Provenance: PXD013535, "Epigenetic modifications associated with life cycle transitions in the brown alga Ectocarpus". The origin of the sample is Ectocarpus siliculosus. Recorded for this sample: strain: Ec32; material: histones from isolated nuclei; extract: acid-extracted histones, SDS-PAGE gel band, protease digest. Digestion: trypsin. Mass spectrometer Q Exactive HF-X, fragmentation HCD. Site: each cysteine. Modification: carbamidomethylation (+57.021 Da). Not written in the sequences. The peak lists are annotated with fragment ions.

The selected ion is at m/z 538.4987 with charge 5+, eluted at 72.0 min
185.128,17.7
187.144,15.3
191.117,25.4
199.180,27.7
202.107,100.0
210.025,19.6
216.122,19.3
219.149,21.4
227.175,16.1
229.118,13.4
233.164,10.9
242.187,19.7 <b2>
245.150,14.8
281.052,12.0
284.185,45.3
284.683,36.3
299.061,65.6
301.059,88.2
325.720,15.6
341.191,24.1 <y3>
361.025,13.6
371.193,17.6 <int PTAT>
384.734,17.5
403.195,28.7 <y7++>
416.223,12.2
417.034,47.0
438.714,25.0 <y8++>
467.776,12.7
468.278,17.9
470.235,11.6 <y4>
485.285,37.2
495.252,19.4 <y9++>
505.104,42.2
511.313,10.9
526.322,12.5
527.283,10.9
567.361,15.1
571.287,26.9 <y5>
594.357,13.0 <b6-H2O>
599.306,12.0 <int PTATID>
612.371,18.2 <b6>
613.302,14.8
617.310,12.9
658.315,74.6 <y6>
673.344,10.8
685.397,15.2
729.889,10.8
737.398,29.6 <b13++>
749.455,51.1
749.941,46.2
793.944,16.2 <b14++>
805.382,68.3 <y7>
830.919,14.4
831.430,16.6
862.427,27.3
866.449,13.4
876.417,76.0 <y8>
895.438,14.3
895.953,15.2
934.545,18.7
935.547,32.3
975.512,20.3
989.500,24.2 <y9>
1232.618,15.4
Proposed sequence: LKPTATIDYKQVDILLAFSTEHGK
Assignment confidence: 0.90
Modifications: none; Explained intensity: 30%; Bond coverage: 11 of 23; Measured neutral mass: 2687.457 Da; Order not fixed by the main ion series: L1-K2, P3-T6, I7-D13, H22-K24